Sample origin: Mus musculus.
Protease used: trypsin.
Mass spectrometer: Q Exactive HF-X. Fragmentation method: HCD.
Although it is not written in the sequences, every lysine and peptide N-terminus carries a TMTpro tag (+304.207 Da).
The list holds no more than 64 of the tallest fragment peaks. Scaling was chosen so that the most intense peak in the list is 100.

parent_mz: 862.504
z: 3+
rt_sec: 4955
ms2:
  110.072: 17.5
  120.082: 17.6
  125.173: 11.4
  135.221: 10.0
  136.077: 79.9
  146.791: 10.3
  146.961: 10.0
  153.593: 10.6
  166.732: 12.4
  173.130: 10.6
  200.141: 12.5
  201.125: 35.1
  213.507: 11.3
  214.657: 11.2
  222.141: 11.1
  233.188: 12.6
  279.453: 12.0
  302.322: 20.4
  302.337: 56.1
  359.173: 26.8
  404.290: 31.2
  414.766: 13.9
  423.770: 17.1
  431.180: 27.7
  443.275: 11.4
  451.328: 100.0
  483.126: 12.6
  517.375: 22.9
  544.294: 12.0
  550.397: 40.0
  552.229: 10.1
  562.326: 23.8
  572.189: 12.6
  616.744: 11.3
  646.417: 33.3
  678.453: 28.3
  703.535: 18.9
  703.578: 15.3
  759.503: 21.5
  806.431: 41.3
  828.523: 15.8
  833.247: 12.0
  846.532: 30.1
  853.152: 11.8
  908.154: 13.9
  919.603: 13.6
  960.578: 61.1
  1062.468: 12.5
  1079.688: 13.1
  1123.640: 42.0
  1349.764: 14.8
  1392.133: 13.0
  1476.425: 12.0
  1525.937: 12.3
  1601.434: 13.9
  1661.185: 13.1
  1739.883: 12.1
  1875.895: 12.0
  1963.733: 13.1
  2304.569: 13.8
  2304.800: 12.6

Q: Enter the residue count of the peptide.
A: It contains 17 residues.

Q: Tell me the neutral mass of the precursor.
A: 2584.490 Da, from (m/z − 1.00728) × 3.

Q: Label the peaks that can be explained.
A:
451.328 y1
550.397 y2
678.453 y3
919.603 y5
1349.764 y9
404.290 b1
517.375 b2
646.417 b3
759.503 b4
846.532 b5
960.578 b6
1123.640 b7
828.523 b5-18
173.130 internal LS-28
201.125 internal LS
431.180 internal SLDD
136.077 Imm-Y

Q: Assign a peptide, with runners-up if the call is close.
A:
1) VIELSNYISLDDLQQVK (confidence 99%)

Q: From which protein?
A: Glycerophosphocholine cholinephosphodiesterase ENPP6 (Enpp6, Q8BGN3), residues 252 to 268.

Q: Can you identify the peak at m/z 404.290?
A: Peak at m/z 404.290, assigned b1: the first residue (V), charge 1+.

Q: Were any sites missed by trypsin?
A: No, none.